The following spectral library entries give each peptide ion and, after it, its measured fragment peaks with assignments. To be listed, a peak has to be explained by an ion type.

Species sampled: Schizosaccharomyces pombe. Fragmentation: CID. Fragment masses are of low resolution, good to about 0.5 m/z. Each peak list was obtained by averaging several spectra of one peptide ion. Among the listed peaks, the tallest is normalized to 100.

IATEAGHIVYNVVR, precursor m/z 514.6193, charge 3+
679.4|100 y12^2
650.4|33 y5
705.9|30 y13-H2O^2
564.4|29 y10^2
437.9|20 b9-H2O^2
628.8|18 y11^2
749.4|14 y6
715.2|14 y13^2
487.4|13 y4
388.3|12 b8-H2O^2
453.4|9 y12^3
651.4|8 y5 isotope
185.1|6 b2
750.5|5 y6 isotope
373.2|4 y3
274.2|4 y2
Match confidence: 99%